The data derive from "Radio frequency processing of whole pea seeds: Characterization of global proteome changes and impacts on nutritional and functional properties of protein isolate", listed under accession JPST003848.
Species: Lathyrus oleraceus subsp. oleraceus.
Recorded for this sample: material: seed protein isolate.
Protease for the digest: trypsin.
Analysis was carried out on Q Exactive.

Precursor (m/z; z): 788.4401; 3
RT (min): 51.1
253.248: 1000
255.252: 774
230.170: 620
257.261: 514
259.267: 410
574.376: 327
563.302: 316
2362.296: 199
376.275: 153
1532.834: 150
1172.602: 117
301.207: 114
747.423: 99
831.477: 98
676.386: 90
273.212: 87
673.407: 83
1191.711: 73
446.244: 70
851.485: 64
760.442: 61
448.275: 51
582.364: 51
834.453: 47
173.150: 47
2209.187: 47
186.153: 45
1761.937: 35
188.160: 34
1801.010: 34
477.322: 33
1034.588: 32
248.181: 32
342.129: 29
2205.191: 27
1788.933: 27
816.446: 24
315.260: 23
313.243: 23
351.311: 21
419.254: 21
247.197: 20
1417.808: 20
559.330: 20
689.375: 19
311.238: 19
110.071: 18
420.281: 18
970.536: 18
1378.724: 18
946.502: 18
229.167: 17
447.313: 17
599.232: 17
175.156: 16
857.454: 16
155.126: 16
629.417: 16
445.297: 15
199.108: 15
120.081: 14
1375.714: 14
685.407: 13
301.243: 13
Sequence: (+229.16)-AFDLASK(+229.16)PEDAGEPTK(+229.16) (very strong, 99%)
Modified residues: a TMT 6/10/11-plex tag on the N-terminus, a TMT 6/10/11-plex tag on K7 and a TMT 6/10/11-plex tag on K16
Molecular formula: C97[13C]12H174N21[15N]3O33
Theoretical neutral mass: 2362.2989 Da
Explained intensity: 41%
Source protein: NAD(P)-binding domain-containing protein (KIW84_076528, A0A9D5A2H6)
Residues: 256-271
Taxon: Pisum sativum
Measured neutral mass: 2362.298 Da
Stretches of unproven order: P8-E9, G12-E13
Identified fragments:
253.248: 1000 <n/a>
255.252: 774 <n/a>
230.170: 620 <tag ion>
257.261: 514 <n/a>
259.267: 410 <n/a>
574.376: 327 <y3>
563.302: 316 <b3>
2362.296: 199 <n/a>
376.275: 153 <y1>
1532.834: 150 <b10>
1172.602: 117 <y9>
301.207: 114 <b1>
747.423: 99 <b5>
831.477: 98 <y6>
676.386: 90 <b4>
273.212: 87 <a1>
673.407: 83 <n/a>
1191.711: 73 <b7>
446.244: 70 <n/a>
851.485: 64 <n/a>
760.442: 61 <y5>
448.275: 51 <b2>
582.364: 51 <n/a>
834.453: 47 <b6>
173.150: 47 <n/a>
2209.187: 47 <n/a>
186.153: 45 <n/a>
1761.937: 35 <n/a>
188.160: 34 <n/a>
1801.010: 34 <y13>
477.322: 33 <y2>
1034.588: 32 <n/a>
248.181: 32 <n/a>
342.129: 29 <internal PED>
2205.191: 27 <n/a>
1788.933: 27 <n/a>
816.446: 24 <b6-H2O>
315.260: 23 <n/a>
313.243: 23 <n/a>
351.311: 21 <n/a>
419.254: 21 <n/a>
247.197: 20 <n/a>
1417.808: 20 <b9>
559.330: 20 <n/a>
689.375: 19 <n/a>
311.238: 19 <n/a>
110.071: 18 <n/a>
420.281: 18 <a2>
970.536: 18 <n/a>
1378.724: 18 <n/a>
946.502: 18 <y7>
229.167: 17 <n/a>
447.313: 17 <n/a>
599.232: 17 <internal PEDAGE>
175.156: 16 <n/a>
857.454: 16 <n/a>
155.126: 16 <n/a>
629.417: 16 <internal LASK(+229.16)>
445.297: 15 <n/a>
199.108: 15 <n/a>
120.081: 14 <imm F>
1375.714: 14 <n/a>
685.407: 13 <y4-H2O>
301.243: 13 <n/a>